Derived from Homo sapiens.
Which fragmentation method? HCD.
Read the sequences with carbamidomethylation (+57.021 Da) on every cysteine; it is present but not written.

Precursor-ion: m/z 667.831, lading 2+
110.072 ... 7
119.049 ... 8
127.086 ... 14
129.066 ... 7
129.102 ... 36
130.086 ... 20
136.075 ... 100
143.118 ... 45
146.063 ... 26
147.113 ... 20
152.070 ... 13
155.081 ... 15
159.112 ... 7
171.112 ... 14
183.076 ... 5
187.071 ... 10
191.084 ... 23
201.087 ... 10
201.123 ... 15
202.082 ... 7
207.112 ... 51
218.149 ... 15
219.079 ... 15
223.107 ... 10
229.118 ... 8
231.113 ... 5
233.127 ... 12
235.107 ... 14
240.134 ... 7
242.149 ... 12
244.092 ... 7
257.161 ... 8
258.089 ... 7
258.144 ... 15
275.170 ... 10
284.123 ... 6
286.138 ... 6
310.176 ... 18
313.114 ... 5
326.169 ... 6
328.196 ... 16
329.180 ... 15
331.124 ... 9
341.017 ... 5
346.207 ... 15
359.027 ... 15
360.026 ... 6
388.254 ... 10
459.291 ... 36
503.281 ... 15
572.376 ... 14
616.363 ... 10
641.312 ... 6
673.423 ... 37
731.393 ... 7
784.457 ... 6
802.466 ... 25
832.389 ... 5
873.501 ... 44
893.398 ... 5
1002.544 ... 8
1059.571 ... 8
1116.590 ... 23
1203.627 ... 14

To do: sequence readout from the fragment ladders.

The neutral mass calculated from the precursor m/z 667.831 and charge 2+ is 1333.647 Da.

The y ions, taken from the C-terminus, build up from water plus a proton (19.018):
y1 147.113: +128.095 = K
y2 218.149: +71.036 = A
y3 346.207: +128.058 = Q
y4 459.291: +113.084 = L/I
y5 572.376: +113.085 = L/I
y6 673.423: +101.047 = T
y7 802.466: +129.043 = E
y8 873.501: +71.035 = A
y9 1002.544: +129.043 = a mass that would fit E
y10 1059.571: +57.027 = G
y11 1116.590: +57.019 = G
y12 1203.627: +87.037 = S
Difference between MH+ and the last y ion: 131.03 = M

Partial sequence: MSGG[129.043]AETLLQAK. L stands for leucine or isoleucine, which have the same mass.

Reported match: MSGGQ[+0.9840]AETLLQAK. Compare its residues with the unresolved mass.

The gap of 129.043 is Q[+0.9840], calculated 129.043.
Its calculated mass is 1333.655 Da, and the precursor gives 1333.647.

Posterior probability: 99%
Assigned peaks: {"y_1 +K": 147.113, "y_2 +A": 218.149, "y_3 +Q": 346.207, "y_4 +L": 459.291, "y_5 +L": 572.376, "y_6 +T": 673.423, "y_7 +E": 802.466, "y_8 +A": 873.501, "y_9 +Q[+0.9840]": 1002.544, "y_10 +G": 1059.571, "y_11 +G": 1116.590, "y_12 +S": 1203.627, "b_2 +MS": 219.079, "y_1-H2O": 129.102, "y_1-NH3": 130.086, "y_2-NH3": 201.123, "y_3-H2O": 328.196, "y_3-NH3": 329.180, "y_7-H2O": 784.457, "b_3-H2O": 258.089, "a_2": 191.084, "internal SGG": 202.082, "internal GGQ[+0.9840]": 244.092, "internal SGGQ[+0.9840]": 331.124}